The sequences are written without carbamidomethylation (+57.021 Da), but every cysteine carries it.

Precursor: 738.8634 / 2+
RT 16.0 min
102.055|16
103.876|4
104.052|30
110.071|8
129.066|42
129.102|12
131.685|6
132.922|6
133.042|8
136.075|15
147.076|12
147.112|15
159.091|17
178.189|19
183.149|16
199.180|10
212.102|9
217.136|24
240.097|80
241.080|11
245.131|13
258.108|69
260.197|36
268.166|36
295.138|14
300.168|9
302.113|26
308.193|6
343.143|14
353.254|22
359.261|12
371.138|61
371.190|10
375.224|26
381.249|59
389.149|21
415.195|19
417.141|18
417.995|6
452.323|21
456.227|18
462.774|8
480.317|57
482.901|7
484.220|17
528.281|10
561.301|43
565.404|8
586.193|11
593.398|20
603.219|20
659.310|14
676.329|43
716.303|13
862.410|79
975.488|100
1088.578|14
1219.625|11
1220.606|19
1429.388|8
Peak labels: 147.11: y1, 260.20: y2, 375.22: y3, 561.30: y4, 676.33: y5, 862.41: y6, 975.49: y7, 1088.58: y8, 1219.63: y9, 258.11: b2, 389.15: b3, 129.10: y1-H2O, 659.31: y5-NH3, 240.10: b2-H2O, 241.08: b2-NH3, 371.14: b3-H2O, 484.22: b4-H2O, 102.06: a1, 217.14: MI-CO internal, 245.13: MI internal, 300.17: LW internal, 302.11: WD internal, 415.20: LWD internal, 417.14: DWD internal, 528.28: ILWD internal, 603.22: WDWD internal, 104.05: Imm-M, 159.09: Imm-W
Potential peptides:
1. EQMILWDWDLK - firm, 99%
Chemical formula: C69H101N15O19S | Mass error: +0.2 ppm | Matched intensity: 62% | Bond coverage: 9 of 10 | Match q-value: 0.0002 | Order not fixed by the main ion series: E1-Q2

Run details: The enzyme used for digestion was trypsin. Run on Orbitrap Fusion Lumos.